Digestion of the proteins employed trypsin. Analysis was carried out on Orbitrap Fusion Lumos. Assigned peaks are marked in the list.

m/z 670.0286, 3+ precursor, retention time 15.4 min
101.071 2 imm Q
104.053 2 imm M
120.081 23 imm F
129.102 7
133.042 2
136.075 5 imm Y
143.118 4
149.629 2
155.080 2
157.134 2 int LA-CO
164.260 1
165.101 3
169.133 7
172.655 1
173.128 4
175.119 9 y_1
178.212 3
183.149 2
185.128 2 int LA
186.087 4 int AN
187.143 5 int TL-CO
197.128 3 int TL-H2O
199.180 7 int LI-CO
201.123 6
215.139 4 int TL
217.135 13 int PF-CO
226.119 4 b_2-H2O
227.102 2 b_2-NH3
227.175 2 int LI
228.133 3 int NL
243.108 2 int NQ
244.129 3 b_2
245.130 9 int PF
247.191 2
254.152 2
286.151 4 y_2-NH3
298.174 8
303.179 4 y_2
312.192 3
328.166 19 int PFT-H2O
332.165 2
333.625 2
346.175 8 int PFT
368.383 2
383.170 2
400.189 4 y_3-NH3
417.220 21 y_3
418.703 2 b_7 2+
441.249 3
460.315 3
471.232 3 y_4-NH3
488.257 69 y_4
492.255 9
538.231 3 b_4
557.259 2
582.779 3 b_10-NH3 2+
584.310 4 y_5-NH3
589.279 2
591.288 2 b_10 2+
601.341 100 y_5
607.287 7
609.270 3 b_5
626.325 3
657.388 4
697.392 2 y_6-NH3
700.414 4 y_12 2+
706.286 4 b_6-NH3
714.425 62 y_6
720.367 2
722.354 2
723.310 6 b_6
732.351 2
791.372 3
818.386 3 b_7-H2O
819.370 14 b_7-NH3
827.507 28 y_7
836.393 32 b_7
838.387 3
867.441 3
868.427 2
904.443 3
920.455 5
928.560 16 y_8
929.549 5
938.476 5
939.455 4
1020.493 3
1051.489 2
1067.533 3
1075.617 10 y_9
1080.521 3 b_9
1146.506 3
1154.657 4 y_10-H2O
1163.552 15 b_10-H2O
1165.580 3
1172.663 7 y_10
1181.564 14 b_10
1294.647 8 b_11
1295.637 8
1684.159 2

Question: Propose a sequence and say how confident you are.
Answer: DKYMANLPFTLILANQR, 95%

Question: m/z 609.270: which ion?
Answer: The signal at m/z 609.270 is annotated b_5: the first 5 residues (DKYMA), charge 1+.

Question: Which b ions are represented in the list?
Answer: b2, b4, b5, b6, b7, b9, b10 and b11.

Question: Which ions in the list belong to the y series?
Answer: y1, y2, y3, y4, y5, y6, y7, y8, y9, y10 and y12.

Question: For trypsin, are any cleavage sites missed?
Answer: 1 missed, following K2.